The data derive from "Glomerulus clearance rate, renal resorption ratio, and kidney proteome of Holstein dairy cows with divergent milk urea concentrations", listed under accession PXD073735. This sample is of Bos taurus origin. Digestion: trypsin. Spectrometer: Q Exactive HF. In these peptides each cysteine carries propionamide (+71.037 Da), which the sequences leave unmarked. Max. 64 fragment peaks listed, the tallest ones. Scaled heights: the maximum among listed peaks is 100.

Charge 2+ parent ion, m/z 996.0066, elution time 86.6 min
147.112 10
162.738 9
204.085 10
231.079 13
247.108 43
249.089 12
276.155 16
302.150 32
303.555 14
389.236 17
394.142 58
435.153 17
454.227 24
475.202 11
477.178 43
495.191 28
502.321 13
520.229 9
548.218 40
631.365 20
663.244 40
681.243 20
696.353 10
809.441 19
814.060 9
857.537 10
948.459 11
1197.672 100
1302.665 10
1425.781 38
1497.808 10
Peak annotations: 147.112 is y1 | 276.155 is y2 | 389.236 is y3 | 502.321 is y4 | 631.365 is y5 | 857.537 is y7 | 1197.672 is y10 | 1425.781 is y12 | 247.108 is b2 | 394.142 is b3 | 495.191 is b4 | 681.243 is b6 | 477.178 is b4-H2O | 548.218 is b5-H2O | 663.244 is b6-H2O | 231.079 is int(M[+15.9949]T-H2O) | 249.089 is int(M[+15.9949]T) | 435.153 is int(M[+15.9949]TAD) | 454.227 is int(LPNE) | 696.353 is int(PNELIE)
Matches:
#1 [+27.9949]-AFM[+15.9949]TADLPNELIELLEK	90%
Elemental formula: C89H143N19O30S; Monoisotopic mass: 1989.9969 Da; Matched intensity: 80%; Bonds covered: 12 of 16; Protein match: Clathrin heavy chain 1 (CLTC, P49951); Organism: Bos taurus